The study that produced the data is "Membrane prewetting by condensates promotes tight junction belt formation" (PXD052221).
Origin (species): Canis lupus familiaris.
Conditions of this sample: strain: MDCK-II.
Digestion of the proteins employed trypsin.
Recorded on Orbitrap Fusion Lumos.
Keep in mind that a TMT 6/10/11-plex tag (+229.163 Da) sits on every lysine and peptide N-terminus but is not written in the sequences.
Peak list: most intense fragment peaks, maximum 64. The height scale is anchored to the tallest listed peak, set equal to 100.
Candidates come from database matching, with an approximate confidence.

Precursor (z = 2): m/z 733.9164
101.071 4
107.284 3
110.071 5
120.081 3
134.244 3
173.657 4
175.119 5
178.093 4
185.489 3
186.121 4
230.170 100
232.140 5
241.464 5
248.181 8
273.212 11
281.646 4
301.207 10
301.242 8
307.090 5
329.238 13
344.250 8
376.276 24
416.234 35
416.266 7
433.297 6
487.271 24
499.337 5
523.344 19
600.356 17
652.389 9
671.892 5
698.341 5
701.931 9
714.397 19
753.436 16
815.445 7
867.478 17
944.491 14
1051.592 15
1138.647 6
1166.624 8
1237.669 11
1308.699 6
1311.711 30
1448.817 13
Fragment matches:
376.276	y1 +K
523.344	y2 +F
652.389	y3 +E
753.436	y4 +T
867.478	y5 +N
1051.592	y7 +AI
1166.624	y8 +D
301.207	b1 +A
416.234	b2 +D
487.271	b3 +A
600.356	b4 +I
714.397	b5 +N
815.445	b6 +T
944.491	b7 +E
273.212	a1
120.081	imm. F
230.170	whole tag
Best match: ADAINTEFK
Reliability: 99%
PTMs: only the fixed ones
Elemental formula: C60[13C]8H109N13[15N]2O20
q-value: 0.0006
Precursor neutral mass: 1465.818 Da
Termini: one end was not made by the enzyme